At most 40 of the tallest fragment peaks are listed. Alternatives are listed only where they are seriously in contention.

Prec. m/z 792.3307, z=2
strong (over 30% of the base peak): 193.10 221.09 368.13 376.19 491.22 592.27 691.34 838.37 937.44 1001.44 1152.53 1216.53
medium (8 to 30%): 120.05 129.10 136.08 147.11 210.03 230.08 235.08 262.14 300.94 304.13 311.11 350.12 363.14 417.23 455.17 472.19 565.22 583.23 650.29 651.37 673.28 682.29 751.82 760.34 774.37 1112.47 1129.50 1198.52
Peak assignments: 592.27: y5, 1001.44: y8, 1216.53: y10, 368.13: b3, 221.09: b2, 193.10: a2, 491.22: y4, 691.34: y6, 838.37: y7, 937.44: y8-CH4SO, 1152.53: y10-CH4SO, 376.19: y3, 774.37: y7-CH4SO, 235.08: internal-M[+15.9949]S, 363.14: internal-M[+15.9949]SQ, 147.11: y1, 682.29: y11²⁺, 129.10: y1-H2O, 1129.50: y9, 136.08: imm. Y, 760.34: p-CH4SO²⁺, 262.14: y2, 650.29: y11-CH4SO²⁺, 1112.47: y9-NH3, 304.13: b3-CH4SO, 673.28: y11-H2O²⁺, 455.17: b4, 583.23: b5, 1198.52: y10-H2O, 311.11: internal-YM[+15.9949], 350.12: b3-H2O, 565.22: b5-H2O
Matches:
* GYM[+15.9949]SQYM[+15.9949]VTDNDK 0.99
Modified residues: oxidation on M3 and oxidation on M7; Monoisotopic mass: 1582.6280 Da; Explained intensity: 90%; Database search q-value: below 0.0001

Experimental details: The proteins had been digested by trypsin. Setup: Q Exactive HF-X, HCD.